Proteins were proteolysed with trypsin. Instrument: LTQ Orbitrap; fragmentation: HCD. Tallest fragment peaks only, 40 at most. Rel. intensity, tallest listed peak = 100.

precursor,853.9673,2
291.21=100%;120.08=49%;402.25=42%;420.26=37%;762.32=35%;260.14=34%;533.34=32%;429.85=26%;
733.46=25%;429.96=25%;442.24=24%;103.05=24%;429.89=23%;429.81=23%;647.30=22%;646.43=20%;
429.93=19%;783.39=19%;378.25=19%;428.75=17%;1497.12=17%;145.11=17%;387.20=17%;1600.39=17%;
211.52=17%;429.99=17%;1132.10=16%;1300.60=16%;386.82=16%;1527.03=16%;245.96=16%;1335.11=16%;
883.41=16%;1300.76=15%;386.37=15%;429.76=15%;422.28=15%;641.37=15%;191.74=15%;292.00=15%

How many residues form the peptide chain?
Residues: 12.

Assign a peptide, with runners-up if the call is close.
1. [iTRAQ4plex]-DIC[Carbamidomethyl]NDVLSLLEK[iTRAQ4plex] (high, 99%)

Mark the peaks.
145.11 → intact tag
260.14 → b1
291.21 → y1
402.25 → y2-H2O
420.26 → y2
533.34 → y3
646.43 → y4
647.30 → b4
733.46 → y5
762.32 → b5